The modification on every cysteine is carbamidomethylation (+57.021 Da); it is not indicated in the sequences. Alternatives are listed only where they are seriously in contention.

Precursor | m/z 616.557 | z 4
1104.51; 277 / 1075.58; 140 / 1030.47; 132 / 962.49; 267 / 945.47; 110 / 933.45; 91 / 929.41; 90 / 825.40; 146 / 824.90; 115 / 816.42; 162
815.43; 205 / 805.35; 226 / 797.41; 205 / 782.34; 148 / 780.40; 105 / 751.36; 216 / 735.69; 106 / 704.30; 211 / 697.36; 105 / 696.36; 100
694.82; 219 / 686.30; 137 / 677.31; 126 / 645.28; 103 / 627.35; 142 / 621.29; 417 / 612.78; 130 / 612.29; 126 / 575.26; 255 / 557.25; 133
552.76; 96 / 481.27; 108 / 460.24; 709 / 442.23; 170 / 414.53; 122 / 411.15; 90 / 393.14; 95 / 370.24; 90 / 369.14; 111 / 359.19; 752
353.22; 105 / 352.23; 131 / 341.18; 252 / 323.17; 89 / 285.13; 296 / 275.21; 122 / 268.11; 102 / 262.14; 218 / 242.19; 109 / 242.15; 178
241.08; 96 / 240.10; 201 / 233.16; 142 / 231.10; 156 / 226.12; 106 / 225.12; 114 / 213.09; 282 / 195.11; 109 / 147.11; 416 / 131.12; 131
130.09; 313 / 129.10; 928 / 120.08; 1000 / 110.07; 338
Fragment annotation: y1 +K (147.11) | y2 +D (262.14) | y3 +P (359.19) | y4 +T (460.24) | y5 +D (575.26) | y6 +E (704.30) | y7 +T (805.35) | y8 +K (933.45) | y10 +GN (1104.51) | y10²⁺ (552.76) | y11²⁺ +H (621.29) | y11³⁺ (414.53) | y12²⁺ +F (694.82) | y13²⁺ +L (751.36) | y14²⁺ +F (824.90) | b2 +KL (242.19) | b3 +Q (370.24) | b5 +QE (627.35) | b7 +ST (815.43) | b8 +F (962.49) | b9 +L (1075.58) | y1-H2O (129.10) | y1-NH3 (130.09) | y3-H2O (341.18) | y4-H2O (442.23) | y5-H2O (557.25) | y6-H2O (686.30) | y9-NH3 (1030.47) | y11-H2O²⁺ (612.29) | y11-NH3²⁺ (612.78) | b3-H2O (352.23) | b3-NH3 (353.22) | b4-NH3 (481.27) | b6-H2O (696.36) | b7-H2O (797.41) | PD internal (213.09) | TE internal (231.10) | LQ internal (242.15) | FH internal (285.13) | imm(H) (110.07) | imm(F) (120.08) | y14²⁺ iso1 (825.40)
Match: KLQQESTFLFHGNKTEDTPDK (very strong, 99%)
PTMs: none
Theoretical neutral mass: 2462.2078 Da
Matched intensity: 81%
Bonds covered: 16 of 20
Protein's organism: Homo sapiens
Order not shown by the fragments: K1-L2, Q4-E5, S6-T7, G12-N13

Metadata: The analysed material came from Homo sapiens. The spectra were recorded with HCD fragmentation.